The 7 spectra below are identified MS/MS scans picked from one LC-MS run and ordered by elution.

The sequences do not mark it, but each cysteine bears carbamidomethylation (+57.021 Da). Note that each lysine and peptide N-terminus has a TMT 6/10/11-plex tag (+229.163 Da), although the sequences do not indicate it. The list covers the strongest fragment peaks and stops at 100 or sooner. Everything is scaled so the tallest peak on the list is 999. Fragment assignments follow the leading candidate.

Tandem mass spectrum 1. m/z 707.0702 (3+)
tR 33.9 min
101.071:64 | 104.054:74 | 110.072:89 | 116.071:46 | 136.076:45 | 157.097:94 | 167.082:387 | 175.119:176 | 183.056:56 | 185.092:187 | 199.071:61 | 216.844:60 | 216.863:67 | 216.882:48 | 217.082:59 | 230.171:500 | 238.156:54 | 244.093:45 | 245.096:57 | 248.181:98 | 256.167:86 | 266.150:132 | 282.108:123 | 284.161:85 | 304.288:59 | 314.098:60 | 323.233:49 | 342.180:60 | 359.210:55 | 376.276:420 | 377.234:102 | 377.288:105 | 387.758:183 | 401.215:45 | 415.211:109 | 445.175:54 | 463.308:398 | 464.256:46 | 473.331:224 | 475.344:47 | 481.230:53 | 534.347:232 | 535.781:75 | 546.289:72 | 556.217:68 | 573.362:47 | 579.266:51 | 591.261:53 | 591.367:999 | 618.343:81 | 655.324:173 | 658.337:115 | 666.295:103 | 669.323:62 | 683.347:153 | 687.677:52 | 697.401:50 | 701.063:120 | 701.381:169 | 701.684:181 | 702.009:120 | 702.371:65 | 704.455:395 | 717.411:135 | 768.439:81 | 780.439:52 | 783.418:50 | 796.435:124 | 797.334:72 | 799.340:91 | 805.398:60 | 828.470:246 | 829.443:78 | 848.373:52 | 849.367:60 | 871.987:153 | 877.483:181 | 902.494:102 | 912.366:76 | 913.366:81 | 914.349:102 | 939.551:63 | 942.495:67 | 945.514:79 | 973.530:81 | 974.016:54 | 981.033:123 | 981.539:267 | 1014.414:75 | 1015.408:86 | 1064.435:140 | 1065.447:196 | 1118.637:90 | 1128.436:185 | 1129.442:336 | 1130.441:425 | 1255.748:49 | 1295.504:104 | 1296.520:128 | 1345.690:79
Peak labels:
y1 +R: 175.12
y3^2 +IK: 323.23
y4^2 +E: 387.76
y8: 1118.64
y14^2: 828.47
y15^2 +S: 871.99
b1 +F: 377.23
b4 +SPG: 618.34
b5 +V: 717.41
b7 +GQ: 902.49
b12: 1345.69
p-H2O^3: 701.06
p-NH3^3: 701.38
imm Q: 101.07
tag ion: 230.17
Leading candidate: FSPGVGQVGATDEIKR
P(correct): 90%
Looks chimeric with: MSDSM(ox)DTDPSVLGASK [z=3] - y1 376.28, y2 463.31, y3 534.35, y4 591.37, y5 704.46, b5 797.33, b6 912.37, b8 1128.44

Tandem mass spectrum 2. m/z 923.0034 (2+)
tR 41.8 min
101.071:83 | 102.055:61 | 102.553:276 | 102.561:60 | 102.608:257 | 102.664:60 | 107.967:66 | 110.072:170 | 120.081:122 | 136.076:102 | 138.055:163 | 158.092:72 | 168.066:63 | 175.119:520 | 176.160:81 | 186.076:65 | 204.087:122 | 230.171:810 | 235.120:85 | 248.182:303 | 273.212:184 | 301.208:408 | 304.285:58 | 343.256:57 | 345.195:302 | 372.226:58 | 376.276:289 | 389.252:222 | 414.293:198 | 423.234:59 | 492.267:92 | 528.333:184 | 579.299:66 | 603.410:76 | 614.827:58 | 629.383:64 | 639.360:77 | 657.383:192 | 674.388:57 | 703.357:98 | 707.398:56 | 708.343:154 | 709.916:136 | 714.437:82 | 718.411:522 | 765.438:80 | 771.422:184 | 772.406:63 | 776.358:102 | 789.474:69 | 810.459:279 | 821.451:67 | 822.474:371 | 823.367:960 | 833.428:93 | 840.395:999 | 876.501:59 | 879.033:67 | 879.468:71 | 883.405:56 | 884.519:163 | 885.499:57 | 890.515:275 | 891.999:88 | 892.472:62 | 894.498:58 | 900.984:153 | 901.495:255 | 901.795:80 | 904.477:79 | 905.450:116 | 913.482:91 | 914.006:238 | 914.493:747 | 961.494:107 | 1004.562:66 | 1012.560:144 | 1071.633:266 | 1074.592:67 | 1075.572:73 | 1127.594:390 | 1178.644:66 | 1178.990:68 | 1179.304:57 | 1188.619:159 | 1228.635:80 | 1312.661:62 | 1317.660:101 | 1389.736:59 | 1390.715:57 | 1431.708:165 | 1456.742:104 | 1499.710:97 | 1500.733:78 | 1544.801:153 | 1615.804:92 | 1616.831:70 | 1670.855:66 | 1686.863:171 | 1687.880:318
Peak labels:
y1 +R: 175.12
y3 +TI: 389.25
y6 +TVE: 718.41
y7 +D: 833.43
y8 +Q: 961.49
y9 +L: 1074.59
y10 +N: 1188.62
y11 +E: 1317.66
y12 +N: 1431.71
y13 +L: 1544.80
b1 +A: 301.21
b2 +L: 414.29
b3 +N: 528.33
b4 +E: 657.38
b5 +N: 771.42
b6 +L: 884.52
b7 +Q: 1012.56
b8 +D: 1127.59
b9 +T: 1228.64
b11 +VE: 1456.74
b13 +TI: 1670.86
y1-NH3: 158.09
y3-NH3: 372.23
b4-H2O: 639.36
a1: 273.21
a4: 629.38
p-H2O^2: 914.01
p-NH3^2: 914.49
imm Q: 101.07
imm E: 102.06
tag ion: 230.17
Leading candidate: ALNENLQDTVETIR
P(correct): 99%

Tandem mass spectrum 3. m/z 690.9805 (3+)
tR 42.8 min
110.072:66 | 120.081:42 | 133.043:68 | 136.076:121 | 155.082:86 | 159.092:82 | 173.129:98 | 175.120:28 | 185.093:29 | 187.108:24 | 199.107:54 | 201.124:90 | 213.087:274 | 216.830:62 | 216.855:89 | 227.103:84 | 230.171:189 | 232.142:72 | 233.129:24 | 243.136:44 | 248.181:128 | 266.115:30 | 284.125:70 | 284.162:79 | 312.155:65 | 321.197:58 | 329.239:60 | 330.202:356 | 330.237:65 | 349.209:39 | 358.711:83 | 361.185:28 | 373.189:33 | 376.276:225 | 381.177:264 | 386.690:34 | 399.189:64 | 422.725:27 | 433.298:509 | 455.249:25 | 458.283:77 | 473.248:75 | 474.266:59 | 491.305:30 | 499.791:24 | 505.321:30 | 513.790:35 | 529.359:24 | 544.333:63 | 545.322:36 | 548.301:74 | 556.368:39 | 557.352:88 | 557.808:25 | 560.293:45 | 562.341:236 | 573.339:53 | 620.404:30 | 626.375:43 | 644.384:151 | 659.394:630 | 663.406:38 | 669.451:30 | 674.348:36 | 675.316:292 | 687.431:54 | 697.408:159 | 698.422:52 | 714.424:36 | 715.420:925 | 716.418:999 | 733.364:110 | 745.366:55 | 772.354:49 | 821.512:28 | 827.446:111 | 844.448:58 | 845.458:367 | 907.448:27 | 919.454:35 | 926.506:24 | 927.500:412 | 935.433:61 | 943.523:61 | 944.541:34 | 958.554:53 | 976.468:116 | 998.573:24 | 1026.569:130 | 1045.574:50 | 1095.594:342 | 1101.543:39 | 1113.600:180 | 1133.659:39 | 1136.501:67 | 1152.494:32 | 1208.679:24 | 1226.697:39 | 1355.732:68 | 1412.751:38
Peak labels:
y1 +R: 175.12
y2 +G: 232.14
y3 +E: 361.19
y4 +I: 474.27
y5 +V: 573.34
y6 +C: 733.36
y7 +W: 919.45
y8 +G: 976.47
y9 +C: 1136.50
b3 +DSQ: 560.29
b4 +D: 675.32
b6 +PY: 935.43
b8 +CG: 1152.49
imm C(cam): 133.04
imm Y: 136.08
imm W: 159.09
tag ion: 230.17
Leading candidate: DSQDPYCGWCVIEGR
P(correct): 90%
Looks chimeric with: VEVSAPDVSIEGPEGK [z=3] - y1 376.28, y2 433.30, b2 458.28, b3 557.35, y3 562.34, b4 644.38, y4 659.39, b5 715.42, y5 716.42, y6 845.46, b7 927.50, b8 1026.57, y8 1045.57, b9 1113.60, b11 1355.73, b12 1412.75

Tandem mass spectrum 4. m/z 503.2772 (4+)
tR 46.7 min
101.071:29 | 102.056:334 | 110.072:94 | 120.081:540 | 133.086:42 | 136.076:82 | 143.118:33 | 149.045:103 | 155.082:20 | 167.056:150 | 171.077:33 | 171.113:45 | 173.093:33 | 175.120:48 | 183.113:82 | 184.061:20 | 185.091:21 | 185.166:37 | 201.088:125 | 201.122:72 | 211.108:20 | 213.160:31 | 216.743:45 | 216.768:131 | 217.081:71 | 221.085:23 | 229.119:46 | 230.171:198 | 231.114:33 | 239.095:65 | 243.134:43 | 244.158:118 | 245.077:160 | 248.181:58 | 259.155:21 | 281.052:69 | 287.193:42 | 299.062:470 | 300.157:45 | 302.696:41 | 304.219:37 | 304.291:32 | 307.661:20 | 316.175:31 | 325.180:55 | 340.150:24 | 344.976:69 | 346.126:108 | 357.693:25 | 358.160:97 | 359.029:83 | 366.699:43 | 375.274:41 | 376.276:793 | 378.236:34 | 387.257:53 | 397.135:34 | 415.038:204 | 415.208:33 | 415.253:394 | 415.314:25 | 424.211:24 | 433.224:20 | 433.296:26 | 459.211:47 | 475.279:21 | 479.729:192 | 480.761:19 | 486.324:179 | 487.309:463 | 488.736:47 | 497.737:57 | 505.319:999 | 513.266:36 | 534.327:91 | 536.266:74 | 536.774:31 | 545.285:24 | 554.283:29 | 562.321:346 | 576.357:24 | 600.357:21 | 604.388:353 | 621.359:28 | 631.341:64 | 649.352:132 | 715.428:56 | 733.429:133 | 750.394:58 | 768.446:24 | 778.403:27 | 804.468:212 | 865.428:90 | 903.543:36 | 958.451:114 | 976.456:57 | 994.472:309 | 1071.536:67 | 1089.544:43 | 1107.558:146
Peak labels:
y1 +K: 376.28
y2 +E: 505.32
y3 +V: 604.39
y3^2: 302.70
y4 +E: 733.43
y5 +A: 804.47
y6 +V: 903.54
b1 +G: 287.19
b2 +Q: 415.25
b3 +F: 562.32
b4 +S: 649.35
b5 +T: 750.39
b6 +D: 865.43
b7 +E: 994.47
b8 +L: 1107.56
y2-H2O: 487.31
y2-H2O^2: 244.16
y4-H2O: 715.43
b4-H2O: 631.34
b7-H2O: 976.46
b8-H2O: 1089.54
a2: 387.26
a3: 534.33
a4: 621.36
int(VA-CO): 143.12
int(VA): 171.11
int(AE-CO): 173.09
int(LV-CO): 185.17
int(AE): 201.09
int(EV-CO): 201.12
int(EV-H2O): 211.11
int(LV): 213.16
int(TD): 217.08
int(EV): 229.12
int(EL): 243.13
int(DE): 245.08
int(VAE): 300.16
int(DEL-H2O): 340.15
int(TDE): 346.13
int(DEL): 358.16
int(TDEL): 459.21
imm Q: 101.07
imm E: 102.06
imm F: 120.08
tag ion: 230.17
Leading candidate: GQFSTDELVAEVEK
P(correct): 99%

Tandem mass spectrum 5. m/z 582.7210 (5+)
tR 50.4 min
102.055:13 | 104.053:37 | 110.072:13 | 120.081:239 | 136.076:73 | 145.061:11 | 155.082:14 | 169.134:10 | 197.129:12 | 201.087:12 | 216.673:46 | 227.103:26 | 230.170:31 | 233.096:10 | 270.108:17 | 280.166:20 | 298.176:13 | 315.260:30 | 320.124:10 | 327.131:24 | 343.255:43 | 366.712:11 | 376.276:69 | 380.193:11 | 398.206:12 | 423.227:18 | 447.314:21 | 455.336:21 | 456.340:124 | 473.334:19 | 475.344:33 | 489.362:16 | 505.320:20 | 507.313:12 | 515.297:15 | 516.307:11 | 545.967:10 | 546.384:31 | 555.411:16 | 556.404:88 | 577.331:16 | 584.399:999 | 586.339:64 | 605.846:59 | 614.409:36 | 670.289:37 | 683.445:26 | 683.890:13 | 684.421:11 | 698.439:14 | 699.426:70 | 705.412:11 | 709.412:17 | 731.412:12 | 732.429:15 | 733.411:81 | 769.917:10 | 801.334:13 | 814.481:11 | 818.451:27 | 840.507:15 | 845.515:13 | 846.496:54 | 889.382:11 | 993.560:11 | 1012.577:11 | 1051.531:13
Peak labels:
y1 +K: 376.28
y2 +V: 475.34
y3 +A: 546.38
y4 +H: 683.45
y5 +M: 814.48
y8^2 +PEL: 577.33
y9^2 +G: 605.85
y11^2 +GV: 683.89
y13^2 +GD: 769.92
y14^2 +P: 818.45
y14^3: 545.97
b3 +VEG: 515.30
b4 +A: 586.34
b5 +F: 733.41
b8-H2O: 1012.58
a5: 705.41
int(PGD): 270.11
int(PVT-H2O): 280.17
int(PVT): 298.18
int(PGDG): 327.13
imm E: 102.06
imm M: 104.05
imm H: 110.07
imm F: 120.08
tag ion: 230.17
Leading candidate: VEGAFPVTMLPGDGVGPELMHAVK
P(correct): 99%

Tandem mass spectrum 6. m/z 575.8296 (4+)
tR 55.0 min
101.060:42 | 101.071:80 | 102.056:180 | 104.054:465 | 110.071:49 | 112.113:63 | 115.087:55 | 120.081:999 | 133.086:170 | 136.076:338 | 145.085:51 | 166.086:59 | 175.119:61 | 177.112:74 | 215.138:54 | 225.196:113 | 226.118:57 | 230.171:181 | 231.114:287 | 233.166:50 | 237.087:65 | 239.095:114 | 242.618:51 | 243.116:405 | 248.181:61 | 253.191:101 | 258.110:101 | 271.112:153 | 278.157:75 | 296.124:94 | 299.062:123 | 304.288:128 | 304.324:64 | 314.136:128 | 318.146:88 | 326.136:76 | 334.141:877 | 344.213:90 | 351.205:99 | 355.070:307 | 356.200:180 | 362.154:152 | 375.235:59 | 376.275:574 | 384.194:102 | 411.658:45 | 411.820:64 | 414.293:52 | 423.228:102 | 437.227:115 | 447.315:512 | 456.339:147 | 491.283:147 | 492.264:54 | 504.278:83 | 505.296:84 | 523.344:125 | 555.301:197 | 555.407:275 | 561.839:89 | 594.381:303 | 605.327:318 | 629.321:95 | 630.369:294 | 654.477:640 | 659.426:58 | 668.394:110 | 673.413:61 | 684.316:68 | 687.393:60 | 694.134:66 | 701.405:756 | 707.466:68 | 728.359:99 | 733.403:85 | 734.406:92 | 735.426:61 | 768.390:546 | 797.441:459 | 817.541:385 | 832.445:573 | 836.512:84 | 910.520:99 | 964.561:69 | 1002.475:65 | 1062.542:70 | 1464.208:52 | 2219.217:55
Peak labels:
y1 +K: 376.28
y2 +A: 447.32
y3 +F: 594.38
y4 +L: 707.47
y5 +E: 836.51
y6 +Q: 964.56
b1 +N: 344.21
b3 +PN: 555.30
b4 +L: 668.39
b5 +E: 797.44
b6 +I: 910.52
int(PDT-H2O): 296.12
int(PDT): 314.14
int(PDTLQE): 684.32
imm Q: 101.07
imm E: 102.06
imm F: 120.08
tag ion: 230.17
Leading candidate: NPNLEIPDTLQELFAK
P(correct): 99%

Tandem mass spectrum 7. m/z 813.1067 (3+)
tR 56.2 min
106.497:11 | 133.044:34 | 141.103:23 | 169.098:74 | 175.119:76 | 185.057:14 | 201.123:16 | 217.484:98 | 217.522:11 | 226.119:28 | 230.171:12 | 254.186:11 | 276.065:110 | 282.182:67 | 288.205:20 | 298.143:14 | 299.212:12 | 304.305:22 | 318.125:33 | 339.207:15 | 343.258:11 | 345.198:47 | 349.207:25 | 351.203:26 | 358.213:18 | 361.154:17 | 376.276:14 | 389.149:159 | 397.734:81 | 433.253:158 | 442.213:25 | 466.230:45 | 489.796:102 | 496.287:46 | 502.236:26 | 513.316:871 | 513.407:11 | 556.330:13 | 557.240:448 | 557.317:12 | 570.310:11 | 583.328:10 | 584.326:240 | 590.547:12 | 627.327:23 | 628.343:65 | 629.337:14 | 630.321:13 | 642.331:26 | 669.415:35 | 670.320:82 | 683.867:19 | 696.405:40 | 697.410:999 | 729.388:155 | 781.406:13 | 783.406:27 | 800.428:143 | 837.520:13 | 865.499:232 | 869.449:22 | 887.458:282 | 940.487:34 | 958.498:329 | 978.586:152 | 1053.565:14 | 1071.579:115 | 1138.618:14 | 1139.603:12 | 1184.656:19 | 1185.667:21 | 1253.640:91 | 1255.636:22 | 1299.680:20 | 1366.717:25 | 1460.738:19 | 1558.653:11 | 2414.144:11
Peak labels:
y1 +R: 175.12
y2 +I: 288.21
y4 +PQ: 513.32
y5 +D: 628.34
y6 +T: 729.39
y7 +A: 800.43
y8 +S: 887.46
y9 +A: 958.50
y10 +L: 1071.58
y11 +L: 1184.66
y12 +D: 1299.68
b1 +D: 345.20
b4 +PAA: 584.33
b5 +L: 697.41
b7 +PA: 865.50
b8 +L: 978.59
b9 +C: 1138.62
b10 +D: 1253.64
b11 +L: 1366.72
y4-NH3: 496.29
y7-NH3: 783.41
y8-H2O: 869.45
y9-H2O: 940.49
y10-H2O: 1053.57
a4: 556.33
a5: 669.42
int(PA-CO): 141.10
int(PA): 169.10
int(PQ): 226.12
int(CD): 276.07
int(ALP): 282.18
int(LCD): 389.15
int(PALC): 442.21
int(LCDL): 502.24
int(PALCD): 557.24
int(PALCDL): 670.32
imm C(cam): 133.04
tag ion: 230.17
y11 iso1: 1185.67
Leading candidate: DPAALPALCDLLASATDPQIR
P(correct): 99%

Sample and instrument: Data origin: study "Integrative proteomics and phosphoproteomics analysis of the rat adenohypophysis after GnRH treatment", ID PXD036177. Organism of origin: Rattus norvegicus. Recorded for this sample: material: adenohypophysis; multiplexed conditions: negative control and GnRH (gonadorelin) treated. enzyme=trypsin. The mass spectrometer used was Q Exactive HF, with HCD as the fragmentation method.